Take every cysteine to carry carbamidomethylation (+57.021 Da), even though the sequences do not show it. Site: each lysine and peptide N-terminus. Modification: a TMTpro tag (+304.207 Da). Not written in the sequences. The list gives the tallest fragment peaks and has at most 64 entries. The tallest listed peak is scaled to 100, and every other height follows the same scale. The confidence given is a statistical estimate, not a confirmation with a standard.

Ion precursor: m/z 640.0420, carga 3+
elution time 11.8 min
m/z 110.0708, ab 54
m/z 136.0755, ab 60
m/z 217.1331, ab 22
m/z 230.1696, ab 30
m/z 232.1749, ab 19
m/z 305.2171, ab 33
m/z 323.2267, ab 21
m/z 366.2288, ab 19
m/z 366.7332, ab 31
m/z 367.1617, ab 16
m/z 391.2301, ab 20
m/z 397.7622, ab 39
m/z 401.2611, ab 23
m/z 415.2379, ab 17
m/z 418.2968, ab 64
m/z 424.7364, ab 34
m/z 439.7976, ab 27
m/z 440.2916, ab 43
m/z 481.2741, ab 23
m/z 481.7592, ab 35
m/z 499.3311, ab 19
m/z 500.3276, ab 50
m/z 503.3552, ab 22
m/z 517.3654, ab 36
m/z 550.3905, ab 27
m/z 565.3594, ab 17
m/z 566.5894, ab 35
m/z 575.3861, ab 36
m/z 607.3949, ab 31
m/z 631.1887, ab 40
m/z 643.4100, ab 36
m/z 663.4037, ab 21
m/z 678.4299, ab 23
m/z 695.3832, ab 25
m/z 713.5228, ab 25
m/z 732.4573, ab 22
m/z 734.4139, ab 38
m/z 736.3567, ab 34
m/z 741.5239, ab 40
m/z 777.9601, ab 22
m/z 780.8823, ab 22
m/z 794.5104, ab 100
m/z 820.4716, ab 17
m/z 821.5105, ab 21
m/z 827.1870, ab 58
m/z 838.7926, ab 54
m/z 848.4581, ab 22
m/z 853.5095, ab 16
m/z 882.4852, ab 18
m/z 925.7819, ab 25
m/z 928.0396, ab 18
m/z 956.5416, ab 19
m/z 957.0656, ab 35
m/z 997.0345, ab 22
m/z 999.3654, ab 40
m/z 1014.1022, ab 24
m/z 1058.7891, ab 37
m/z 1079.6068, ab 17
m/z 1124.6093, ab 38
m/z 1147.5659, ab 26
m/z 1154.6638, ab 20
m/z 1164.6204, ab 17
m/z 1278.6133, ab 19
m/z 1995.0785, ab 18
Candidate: VVACNLYPFVK
Reliability: 98%
Modified residues: only the fixed ones
Chemical formula: C78[13C]14H146N16[15N]4O21S
Mass error: -0.1 ppm
Backbone bonds with an ion: 5 of 10
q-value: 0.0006
Species: Homo sapiens
Marked peaks: 136.0755 Imm-Y, 305.2171 cleaved tag, 397.7622 y4++, 503.3552 b2, 550.3905 y2, 734.4139 b4, 794.5104 y4, 820.4716 a5, 848.4581 b5, 1124.6093 b7

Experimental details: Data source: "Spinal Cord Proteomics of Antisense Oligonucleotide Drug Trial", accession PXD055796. This sample is of Homo sapiens origin. Sample details: run type: fraction series; material: spinal cord tissue; extract: high-pH reversed-phase peptide fraction; fraction: 43. The digesting enzyme was trypsin. Setup: Orbitrap Astral, HCD.